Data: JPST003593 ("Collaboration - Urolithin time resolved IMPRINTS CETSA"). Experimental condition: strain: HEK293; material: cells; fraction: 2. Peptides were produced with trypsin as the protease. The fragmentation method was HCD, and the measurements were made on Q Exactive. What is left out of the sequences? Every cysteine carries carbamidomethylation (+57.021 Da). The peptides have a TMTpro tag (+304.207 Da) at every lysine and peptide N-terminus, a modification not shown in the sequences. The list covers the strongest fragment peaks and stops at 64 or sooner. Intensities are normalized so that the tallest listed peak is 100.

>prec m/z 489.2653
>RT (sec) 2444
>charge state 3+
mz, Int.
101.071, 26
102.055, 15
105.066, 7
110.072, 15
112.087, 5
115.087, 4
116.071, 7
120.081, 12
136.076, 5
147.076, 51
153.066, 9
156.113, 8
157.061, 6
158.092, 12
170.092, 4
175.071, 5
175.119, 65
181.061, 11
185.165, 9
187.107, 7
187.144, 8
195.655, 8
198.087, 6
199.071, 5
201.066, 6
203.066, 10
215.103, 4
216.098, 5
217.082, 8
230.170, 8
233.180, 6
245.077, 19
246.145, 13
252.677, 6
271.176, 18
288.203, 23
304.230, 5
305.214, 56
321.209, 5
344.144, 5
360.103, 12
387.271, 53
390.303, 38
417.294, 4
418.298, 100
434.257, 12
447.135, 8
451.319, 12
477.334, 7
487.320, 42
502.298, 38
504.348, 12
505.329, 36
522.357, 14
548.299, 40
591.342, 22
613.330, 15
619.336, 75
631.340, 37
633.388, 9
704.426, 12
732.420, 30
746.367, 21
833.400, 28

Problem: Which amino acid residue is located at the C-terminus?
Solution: Arginine, symbol R.

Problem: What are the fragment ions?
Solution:
  175.119 y1 +R
  288.203 y2 +I
  387.271 y3 +V
  502.298 y4 +D
  631.340 y5 +E
  746.367 y6 +D
  833.400 y7 +S
  418.298 b1 +L
  505.329 b2 +S
  633.388 b3 +Q
  158.092 y1-NH3
  271.176 y2-NH3
  613.330 y5-H2O
  487.320 b2-H2O
  390.303 a1
  477.334 a2
  175.071 internal SD-CO
  187.107 internal DV-CO
  198.087 internal SQ-H2O
  203.066 internal SD
  215.103 internal DV
  216.098 internal SQ
  217.082 internal DE-CO
  245.077 internal DE
  344.144 internal EDV
  360.103 internal DED
  447.135 internal SDED
  101.071 imm(Q)
  102.055 imm(E)
  112.087 imm(R-NH3)
  305.214 cleaved tag

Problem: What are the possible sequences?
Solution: LSQSDEDVIR
Assignment confidence: 99%
Runners-up: none

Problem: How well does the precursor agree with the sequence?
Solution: We calculate m/z 489.2654, so the error is -0.3 ppm.